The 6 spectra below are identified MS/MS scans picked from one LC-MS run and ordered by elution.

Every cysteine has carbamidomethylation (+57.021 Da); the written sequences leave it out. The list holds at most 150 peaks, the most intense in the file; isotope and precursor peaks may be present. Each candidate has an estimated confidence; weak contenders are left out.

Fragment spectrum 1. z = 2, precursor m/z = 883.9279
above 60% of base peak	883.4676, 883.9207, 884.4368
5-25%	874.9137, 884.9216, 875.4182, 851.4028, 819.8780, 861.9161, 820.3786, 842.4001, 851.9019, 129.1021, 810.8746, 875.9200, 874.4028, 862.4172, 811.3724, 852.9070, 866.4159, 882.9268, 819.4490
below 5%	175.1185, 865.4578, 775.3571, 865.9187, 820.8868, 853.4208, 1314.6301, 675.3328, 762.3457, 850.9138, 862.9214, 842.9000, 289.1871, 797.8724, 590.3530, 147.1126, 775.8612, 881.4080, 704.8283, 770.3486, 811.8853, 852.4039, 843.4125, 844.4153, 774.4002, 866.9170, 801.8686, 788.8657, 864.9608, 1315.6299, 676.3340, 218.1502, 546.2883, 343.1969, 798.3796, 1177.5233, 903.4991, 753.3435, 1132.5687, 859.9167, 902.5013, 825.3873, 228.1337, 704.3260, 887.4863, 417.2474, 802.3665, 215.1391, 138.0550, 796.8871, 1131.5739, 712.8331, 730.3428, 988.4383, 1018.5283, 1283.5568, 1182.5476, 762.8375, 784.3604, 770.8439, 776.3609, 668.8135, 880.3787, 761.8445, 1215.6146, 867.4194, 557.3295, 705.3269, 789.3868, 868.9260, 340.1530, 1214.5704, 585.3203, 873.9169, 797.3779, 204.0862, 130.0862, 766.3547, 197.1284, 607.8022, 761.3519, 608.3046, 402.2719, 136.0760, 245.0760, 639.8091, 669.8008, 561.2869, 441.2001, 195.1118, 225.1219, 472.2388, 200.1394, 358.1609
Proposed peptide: KVDEIQEPAESTLAAK with a calcium ion in place of two protons (+37.947 Da) (unlocalised), probable
Taxon: Nasonia vitripennis
Precursor neutral mass: 1765.841 Da
Fragment assignments: 129.10 is y1-H2O, 130.09 is y1-NH3, 147.11 is y1, 200.14 is y2-H2O, 218.15 is y2, 289.19 is y3, 340.15 is internal DEI-H2O, 343.20 is b3, 358.16 is internal DEI, 402.27 is y4, 472.24 is b4, 557.33 is a5, 585.32 is b5, 590.35 is y6, 639.81 is y12-NH3++, 704.33 is y13-NH3++, 712.83 is y13++, 761.35 is y14-H2O++, 761.84 is y14-NH3++, 766.35 is b14-H2O++, 770.35 is y14++, 770.84 is y14++ isotope, 775.36 is b14++, 775.86 is b14++ isotope, 776.36 is b14++ 2nd isotope, 801.87 is b15-H2O++, 802.37 is b15-H2O++ isotope, 810.87 is b15++, 811.37 is b15++ isotope, 819.88 is y15++, 820.38 is y15++ isotope, 820.89 is y15++ 2nd isotope, 874.91 is parent-H2O++, 875.42 is parent-H2O++ isotope, 875.92 is parent-H2O++ 2nd isotope, 880.38 is b7, 887.49 is y9, 1177.52 is b10, 1182.55 is y11

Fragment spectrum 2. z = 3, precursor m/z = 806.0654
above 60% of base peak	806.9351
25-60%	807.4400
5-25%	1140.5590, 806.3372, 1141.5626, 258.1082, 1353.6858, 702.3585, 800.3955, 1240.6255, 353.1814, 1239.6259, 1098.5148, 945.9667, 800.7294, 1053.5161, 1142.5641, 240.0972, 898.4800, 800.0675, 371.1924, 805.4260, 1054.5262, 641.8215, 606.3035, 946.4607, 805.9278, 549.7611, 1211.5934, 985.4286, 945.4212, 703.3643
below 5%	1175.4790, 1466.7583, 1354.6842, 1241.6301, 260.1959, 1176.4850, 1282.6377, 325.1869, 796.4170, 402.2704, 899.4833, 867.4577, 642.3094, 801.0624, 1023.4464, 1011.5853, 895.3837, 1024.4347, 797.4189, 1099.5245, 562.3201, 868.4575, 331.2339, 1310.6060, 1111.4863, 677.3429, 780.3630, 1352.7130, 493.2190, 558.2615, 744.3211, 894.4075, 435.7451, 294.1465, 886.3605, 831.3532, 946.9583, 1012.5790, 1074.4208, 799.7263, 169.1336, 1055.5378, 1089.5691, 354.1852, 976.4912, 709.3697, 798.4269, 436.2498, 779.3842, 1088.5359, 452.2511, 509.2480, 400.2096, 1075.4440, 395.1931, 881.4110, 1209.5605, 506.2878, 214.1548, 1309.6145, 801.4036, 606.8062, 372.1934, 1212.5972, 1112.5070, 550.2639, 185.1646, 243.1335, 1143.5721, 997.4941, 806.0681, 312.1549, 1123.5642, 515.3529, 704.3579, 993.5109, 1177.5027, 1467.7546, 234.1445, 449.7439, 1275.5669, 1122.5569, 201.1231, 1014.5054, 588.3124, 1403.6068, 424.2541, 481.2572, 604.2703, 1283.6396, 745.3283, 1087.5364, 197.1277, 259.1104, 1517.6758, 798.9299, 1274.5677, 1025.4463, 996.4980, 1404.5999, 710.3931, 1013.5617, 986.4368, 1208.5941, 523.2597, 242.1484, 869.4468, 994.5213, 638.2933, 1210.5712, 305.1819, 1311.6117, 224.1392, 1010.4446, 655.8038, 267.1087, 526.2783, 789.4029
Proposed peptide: KMAASVNPVIEVTENSGEYTM[Oxidation]K isolated at M+2, confident
Modifications: oxidation on M21
Intensity explained: 15%
Taxon: Nasonia vitripennis
Precursor neutral mass: 2415.174 Da (M+2 peak)
Order taken from the database: K1-V6, E14-N15, G17-E18, M21-K22
Fragment assignments: 294.15 is y2, 395.19 is y3, 400.21 is b8++, 449.74 is b9++, 506.29 is b10++, 558.26 is y4, 588.31 is b6, 702.36 is b7, 703.36 is b7 isotope, 744.32 is y6, 745.33 is y6 isotope, 799.73 is parent-NH3+++, 800.07 is parent-NH3+++ isotope, 800.40 is parent-NH3+++ 2nd isotope, 800.73 is parent-NH3+++ 3rd isotope, 831.35 is y7, 898.48 is b9, 899.48 is b9 isotope, 1010.44 is y9-CH4SO, 1011.59 is b10, 1074.42 is y9, 1111.49 is y10-CH4SO, 1123.56 is b11-NH3, 1175.48 is y10, 1176.49 is y10 isotope, 1274.57 is y11, 1275.57 is y11 isotope, 1403.61 is y12, 1404.60 is y12 isotope

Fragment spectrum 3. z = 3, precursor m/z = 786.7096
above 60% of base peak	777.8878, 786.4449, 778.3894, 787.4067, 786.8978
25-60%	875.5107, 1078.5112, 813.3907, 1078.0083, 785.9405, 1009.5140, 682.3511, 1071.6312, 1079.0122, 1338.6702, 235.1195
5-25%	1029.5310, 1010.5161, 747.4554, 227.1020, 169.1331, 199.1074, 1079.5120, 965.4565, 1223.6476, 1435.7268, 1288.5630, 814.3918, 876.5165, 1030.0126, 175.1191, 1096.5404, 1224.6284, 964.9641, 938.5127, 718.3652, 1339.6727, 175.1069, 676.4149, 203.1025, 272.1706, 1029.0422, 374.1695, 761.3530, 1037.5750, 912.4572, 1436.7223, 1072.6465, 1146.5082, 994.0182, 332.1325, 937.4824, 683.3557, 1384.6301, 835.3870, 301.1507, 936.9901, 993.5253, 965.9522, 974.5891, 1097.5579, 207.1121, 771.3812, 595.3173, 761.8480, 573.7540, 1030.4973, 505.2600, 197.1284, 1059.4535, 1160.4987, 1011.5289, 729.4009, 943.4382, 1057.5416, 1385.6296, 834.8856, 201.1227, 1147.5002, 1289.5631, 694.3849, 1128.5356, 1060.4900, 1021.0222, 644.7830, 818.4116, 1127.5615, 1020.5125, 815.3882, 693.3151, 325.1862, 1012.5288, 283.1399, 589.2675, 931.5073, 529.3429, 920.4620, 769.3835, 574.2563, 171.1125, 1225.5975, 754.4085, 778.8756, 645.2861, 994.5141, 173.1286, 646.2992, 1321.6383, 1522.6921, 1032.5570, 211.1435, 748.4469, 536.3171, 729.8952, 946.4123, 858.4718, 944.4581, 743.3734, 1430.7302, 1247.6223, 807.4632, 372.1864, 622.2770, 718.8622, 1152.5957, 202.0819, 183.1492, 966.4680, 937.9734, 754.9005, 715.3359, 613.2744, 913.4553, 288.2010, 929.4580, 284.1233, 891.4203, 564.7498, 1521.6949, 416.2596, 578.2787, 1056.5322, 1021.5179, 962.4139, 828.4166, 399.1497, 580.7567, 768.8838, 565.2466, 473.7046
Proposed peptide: TTPEFIFHCQSPVMSTTFAR isolated at M+1, confident
Modifications: only the fixed ones
Intensity explained: 27%
Taxon: Nasonia vitripennis
Precursor neutral mass: 2357.107 Da (M+1 peak)
Order taken from the database: P3-E4, C9-Q10, T16-A19
Fragment assignments: 175.11 is a2, 175.12 is y1, 203.10 is b2, 374.17 is internal PEF, 505.26 is y9++, 595.32 is y5, 622.28 is b10-H2O++, 682.35 is y6, 683.36 is y6 isotope, 761.35 is y13++, 761.85 is y13++ isotope, 771.38 is internal PEFIFH, 813.39 is y7, 814.39 is y7 isotope, 815.39 is y7 2nd isotope, 818.41 is b7-H2O, 834.89 is y14++, 835.39 is y14++ isotope, 891.42 is y15++, 912.46 is y8, 913.46 is y8 isotope, 964.96 is y16++, 1009.51 is y9, 1010.52 is y9 isotope, 1078.01 is y18++, 1078.51 is y18++ isotope, 1079.01 is y18++ 2nd isotope, 1079.51 is y18++ 3rd isotope, 1096.54 is y10, 1128.54 is y19++, 1384.63 is y12, 1385.63 is y12 isotope, 1521.69 is y13, 1522.69 is y13 isotope

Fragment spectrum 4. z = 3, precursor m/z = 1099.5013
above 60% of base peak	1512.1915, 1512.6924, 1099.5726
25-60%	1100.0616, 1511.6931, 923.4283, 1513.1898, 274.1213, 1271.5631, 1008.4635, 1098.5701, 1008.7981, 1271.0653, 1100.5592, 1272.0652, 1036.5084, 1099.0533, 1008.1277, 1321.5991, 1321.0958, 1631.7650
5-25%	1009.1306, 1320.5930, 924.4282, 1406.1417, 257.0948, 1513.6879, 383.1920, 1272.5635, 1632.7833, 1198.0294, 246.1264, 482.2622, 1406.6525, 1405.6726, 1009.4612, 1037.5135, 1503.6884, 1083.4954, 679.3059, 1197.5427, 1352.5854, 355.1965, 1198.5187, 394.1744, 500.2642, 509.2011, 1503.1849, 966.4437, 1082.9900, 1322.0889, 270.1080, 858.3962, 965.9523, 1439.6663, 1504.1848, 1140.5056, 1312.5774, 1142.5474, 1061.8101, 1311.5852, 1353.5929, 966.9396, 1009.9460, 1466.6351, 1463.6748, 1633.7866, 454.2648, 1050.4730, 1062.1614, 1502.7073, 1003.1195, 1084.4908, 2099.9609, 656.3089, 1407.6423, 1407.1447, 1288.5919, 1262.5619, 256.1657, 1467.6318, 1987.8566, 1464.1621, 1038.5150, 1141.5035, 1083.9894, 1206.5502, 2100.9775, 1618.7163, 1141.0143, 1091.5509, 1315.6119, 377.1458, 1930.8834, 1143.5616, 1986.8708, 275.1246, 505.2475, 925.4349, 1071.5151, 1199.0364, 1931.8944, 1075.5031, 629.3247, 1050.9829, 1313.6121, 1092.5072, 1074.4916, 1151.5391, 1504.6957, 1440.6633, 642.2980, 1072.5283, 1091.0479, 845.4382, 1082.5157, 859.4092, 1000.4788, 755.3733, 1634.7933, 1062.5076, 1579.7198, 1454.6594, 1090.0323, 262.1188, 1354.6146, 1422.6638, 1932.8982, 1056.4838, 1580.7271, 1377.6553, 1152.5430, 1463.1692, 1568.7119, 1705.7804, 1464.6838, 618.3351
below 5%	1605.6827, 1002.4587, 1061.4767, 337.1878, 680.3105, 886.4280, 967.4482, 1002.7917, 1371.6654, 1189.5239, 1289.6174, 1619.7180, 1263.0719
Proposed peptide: LCPDGLVFNDFSPQHEKCDLPFGIDCSK isolated at M+1, confident
Modifications: only the fixed ones
Intensity explained: 59%
Precursor neutral mass: 3295.482 Da (M+1 peak)
Order taken from the database: G5-L6, F11-S12, P13-Q14, P21-F22, G23-I24, C26-K28
Fragment assignments: 246.13 is a2, 262.12 is internal FN, 270.11 is internal PDG, 274.12 is b2, 275.12 is b2 isotope, 377.15 is y3-NH3, 383.19 is internal PDGL, 394.17 is y3, 482.26 is internal PDGLV, 509.20 is y4, 656.31 is b6, 679.31 is y6, 680.31 is y6 isotope, 755.37 is b7, 923.43 is y8, 924.43 is y8 isotope, 925.43 is y8 2nd isotope, 965.95 is y16++, 1008.13 is y26+++, 1008.46 is y26+++ isotope, 1008.80 is y26+++ 2nd isotope, 1009.13 is y26+++ 3rd isotope, 1036.51 is y9, 1037.51 is y9 isotope, 1038.52 is y9 2nd isotope, 1061.48 is y27+++, 1061.81 is y27+++ isotope, 1074.49 is y18-NH3++, 1082.99 is y18++, 1083.50 is y18++ isotope, 1083.99 is y18++ 2nd isotope, 1084.49 is y18++ 3rd isotope, 1140.51 is y19++, 1141.01 is y19++ isotope, 1151.54 is y10, 1152.54 is y10 isotope, 1197.54 is y20++, 1262.56 is y21-NH3++, 1263.07 is y21-NH3++ isotope, 1271.07 is y21++, 1271.56 is y21++ isotope, 1272.07 is y21++ 2nd isotope, 1272.56 is y21++ 3rd isotope, 1311.59 is y11, 1312.58 is y11 isotope, 1320.59 is y22++, 1321.10 is y22++ isotope, 1321.60 is y22++ 2nd isotope, 1405.67 is y24++, 1422.66 is y12-NH3, 1439.67 is y12, 1440.66 is y12 isotope, 1454.66 is y25-NH3++, 1463.17 is y25++, 1463.67 is y25++ isotope, 1502.71 is y26-H2O++, 1503.18 is y26-NH3++, 1503.69 is y26-NH3++ isotope, 1504.18 is y26-NH3++ 2nd isotope, 1504.70 is y26-NH3++ 3rd isotope, 1511.69 is y26++, 1512.19 is y26++ isotope, 1512.69 is y26++ 2nd isotope, 1513.19 is y26++ 3rd isotope, 1568.71 is y13, 1705.78 is y14, 1930.88 is y16, 1931.89 is y16 isotope, 1932.90 is y16 2nd isotope

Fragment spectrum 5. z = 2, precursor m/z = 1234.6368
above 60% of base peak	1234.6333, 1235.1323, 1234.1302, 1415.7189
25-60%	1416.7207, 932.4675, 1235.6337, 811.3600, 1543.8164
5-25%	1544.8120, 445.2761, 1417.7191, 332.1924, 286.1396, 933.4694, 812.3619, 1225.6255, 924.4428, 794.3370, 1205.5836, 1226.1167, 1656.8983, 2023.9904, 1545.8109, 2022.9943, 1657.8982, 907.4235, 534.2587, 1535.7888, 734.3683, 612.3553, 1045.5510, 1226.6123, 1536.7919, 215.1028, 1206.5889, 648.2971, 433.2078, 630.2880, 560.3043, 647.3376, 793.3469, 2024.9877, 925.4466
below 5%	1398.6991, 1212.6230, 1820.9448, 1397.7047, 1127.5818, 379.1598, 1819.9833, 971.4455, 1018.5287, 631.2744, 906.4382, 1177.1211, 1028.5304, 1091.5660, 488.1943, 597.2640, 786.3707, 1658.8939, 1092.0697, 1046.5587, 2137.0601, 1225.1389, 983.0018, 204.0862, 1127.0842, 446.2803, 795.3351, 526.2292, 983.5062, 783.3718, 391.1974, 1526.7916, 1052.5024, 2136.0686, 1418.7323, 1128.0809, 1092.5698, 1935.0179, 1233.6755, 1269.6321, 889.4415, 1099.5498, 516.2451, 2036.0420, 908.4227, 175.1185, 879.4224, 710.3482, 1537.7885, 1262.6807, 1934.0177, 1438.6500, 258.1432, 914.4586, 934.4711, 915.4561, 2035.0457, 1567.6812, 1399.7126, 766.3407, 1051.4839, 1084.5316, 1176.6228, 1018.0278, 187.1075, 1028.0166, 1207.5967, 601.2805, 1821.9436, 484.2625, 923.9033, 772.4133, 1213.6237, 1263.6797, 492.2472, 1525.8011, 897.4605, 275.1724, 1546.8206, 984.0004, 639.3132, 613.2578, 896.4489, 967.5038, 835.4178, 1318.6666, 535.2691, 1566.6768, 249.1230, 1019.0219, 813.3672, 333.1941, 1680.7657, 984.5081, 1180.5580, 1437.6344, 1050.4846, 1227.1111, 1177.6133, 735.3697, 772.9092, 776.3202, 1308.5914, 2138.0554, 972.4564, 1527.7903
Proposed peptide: DVAFTNYIKPICLPTSSDIGQK isolated at M+1, confident
Modifications: only the fixed ones
Intensity explained: 90%
Taxon: Nasonia vitripennis
Precursor neutral mass: 2467.259 Da (M+1 peak)
Order taken from the database: Q21-K22
Fragment assignments: 187.11 is a2, 215.10 is b2, 249.12 is internal FT, 258.14 is a3, 275.17 is y2, 286.14 is b3, 332.19 is y3, 333.19 is y3 isotope, 379.16 is internal TNY, 391.20 is internal NYI, 433.21 is b4, 445.28 is y4, 446.28 is y4 isotope, 484.26 is internal PICL, 492.25 is internal TNYI, 516.25 is b5-H2O, 526.23 is internal FTNY, 534.26 is b5, 560.30 is y5, 601.28 is internal PTSSDI, 630.29 is b6-H2O, 631.27 is b6-NH3, 647.34 is y6, 648.30 is b6, 734.37 is y7, 735.37 is y7 isotope, 772.41 is y14++, 772.91 is y14++ isotope, 783.37 is a7, 793.35 is b7-H2O, 794.34 is b7-NH3, 795.34 is b7-NH3 isotope, 811.36 is b7, 812.36 is b7 isotope, 813.37 is b7 2nd isotope, 835.42 is y8, 896.45 is a8, 906.44 is b8-H2O, 907.42 is b8-NH3, 908.42 is b8-NH3 isotope, 914.46 is y9-H2O, 915.46 is y9-H2O isotope, 924.44 is b8, 925.45 is b8 isotope, 932.47 is y9, 933.47 is y9 isotope, 934.47 is y9 2nd isotope, 967.50 is y17++, 1018.03 is y18++, 1018.53 is y18++ isotope, 1019.02 is y18++ 2nd isotope, 1028.53 is y10-NH3, 1045.55 is y10, 1046.56 is y10 isotope, 1091.57 is y19++, 1092.07 is y19++ isotope, 1092.57 is y19++ 2nd isotope, 1127.08 is y20++, 1127.58 is y20++ isotope, 1128.08 is y20++ 2nd isotope, 1176.62 is y21++, 1177.12 is y21++ isotope, 1177.61 is y21++ 2nd isotope, 1205.58 is y11, 1206.59 is y11 isotope, 1207.60 is y11 2nd isotope, 1225.14 is parent-H2O++, 1225.63 is parent-NH3++, 1226.12 is parent-NH3++ isotope, 1226.61 is parent-NH3++ 2nd isotope, 1227.11 is parent-NH3++ 3rd isotope, 1234.13 is parent++, 1234.63 is parent++ isotope, 1235.13 is parent++ 2nd isotope, 1235.63 is parent++ 3rd isotope, 1262.68 is b11, 1263.68 is b11 isotope, 1318.67 is y12, 1397.70 is y13-H2O, 1398.70 is y13-NH3, 1399.71 is y13-NH3 isotope, 1415.72 is y13, 1416.72 is y13 isotope, 1417.72 is y13 2nd isotope, 1418.73 is y13 3rd isotope, 1525.80 is y14-H2O, 1526.79 is y14-NH3, 1527.79 is y14-NH3 isotope, 1535.79 is b13, 1536.79 is b13 isotope, 1537.79 is b13 2nd isotope, 1543.82 is y14, 1544.81 is y14 isotope, 1545.81 is y14 2nd isotope, 1546.82 is y14 3rd isotope, 1656.90 is y15, 1657.90 is y15 isotope, 1658.89 is y15 2nd isotope, 1819.98 is y16, 1820.94 is b16, 1821.94 is b16 isotope, 1934.02 is y17, 1935.02 is y17 isotope, 2022.99 is b18, 2023.99 is b18 isotope, 2024.99 is b18 2nd isotope, 2035.05 is y18, 2036.04 is y18 isotope, 2136.07 is b19, 2137.06 is b19 isotope, 2138.06 is b19 2nd isotope

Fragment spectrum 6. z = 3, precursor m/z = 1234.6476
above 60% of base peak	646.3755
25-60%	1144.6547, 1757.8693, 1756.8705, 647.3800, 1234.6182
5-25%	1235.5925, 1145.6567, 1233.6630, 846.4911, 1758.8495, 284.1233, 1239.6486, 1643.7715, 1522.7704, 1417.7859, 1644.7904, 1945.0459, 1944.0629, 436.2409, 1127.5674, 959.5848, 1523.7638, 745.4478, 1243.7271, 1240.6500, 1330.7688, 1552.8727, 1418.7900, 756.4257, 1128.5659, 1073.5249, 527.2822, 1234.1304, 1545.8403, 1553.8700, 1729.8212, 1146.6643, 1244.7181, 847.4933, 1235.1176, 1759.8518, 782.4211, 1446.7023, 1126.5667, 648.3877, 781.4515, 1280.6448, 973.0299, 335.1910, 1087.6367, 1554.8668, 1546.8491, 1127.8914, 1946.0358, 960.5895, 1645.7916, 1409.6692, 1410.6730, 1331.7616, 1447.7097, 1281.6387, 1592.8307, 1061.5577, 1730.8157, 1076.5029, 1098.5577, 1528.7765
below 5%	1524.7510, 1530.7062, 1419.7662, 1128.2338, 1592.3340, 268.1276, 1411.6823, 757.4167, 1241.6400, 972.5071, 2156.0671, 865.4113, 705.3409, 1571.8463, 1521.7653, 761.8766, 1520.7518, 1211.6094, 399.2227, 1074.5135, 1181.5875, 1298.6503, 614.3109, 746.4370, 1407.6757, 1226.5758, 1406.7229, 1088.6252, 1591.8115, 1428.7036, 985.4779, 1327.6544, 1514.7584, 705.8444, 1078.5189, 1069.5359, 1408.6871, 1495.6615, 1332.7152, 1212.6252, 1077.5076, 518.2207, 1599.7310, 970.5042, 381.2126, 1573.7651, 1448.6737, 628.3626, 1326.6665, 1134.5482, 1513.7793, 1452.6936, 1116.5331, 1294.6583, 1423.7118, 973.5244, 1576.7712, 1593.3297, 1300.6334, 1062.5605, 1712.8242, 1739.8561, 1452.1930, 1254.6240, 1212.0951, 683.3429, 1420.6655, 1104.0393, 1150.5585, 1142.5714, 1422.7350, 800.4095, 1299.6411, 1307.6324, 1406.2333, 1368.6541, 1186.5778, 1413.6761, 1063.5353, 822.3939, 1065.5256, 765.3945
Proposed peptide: SFPGEPPNHIGFSYILPSTLQSSVGQLTVPITSTK isolated at M+2, probable
Modifications: none
Intensity explained: 46%
Precursor neutral mass: 3700.921 Da (M+2 peak)
Order taken from the database: S1-E5, P6-I10, G11-Y14, P17-L20, P30-I31, S33-K35
Fragment assignments: 284.12 is internal PGE, 335.19 is y3, 399.22 is internal LPST, 436.24 is y4, 518.22 is b5, 527.28 is internal PSTLQ, 614.31 is internal PSTLQS, 628.36 is y6-H2O, 646.38 is y6, 647.38 is y6 isotope, 648.39 is y6 2nd isotope, 745.45 is y7, 822.39 is b15++, 846.49 is y8, 847.49 is y8 isotope, 959.58 is y9, 960.59 is y9 isotope, 1069.54 is b20-NH3++, 1076.50 is b10, 1077.51 is b10 isotope, 1078.52 is b10 2nd isotope, 1087.64 is y10, 1144.65 is y11, 1145.66 is y11 isotope, 1146.66 is y11 2nd isotope, 1243.73 is y12, 1298.65 is b25-NH3++, 1330.77 is y13, 1331.76 is y13 isotope, 1417.79 is y14, 1418.79 is y14 isotope, 1530.71 is b14, 1545.84 is y15, 1546.85 is y15 isotope, 1643.77 is b15, 1739.86 is b16-NH3, 1756.87 is b16, 1757.87 is b16 isotope, 1944.06 is y19

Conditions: The analysed material came from Nasonia vitripennis. enzyme=trypsin. The measurements were made on Q Exactive HF.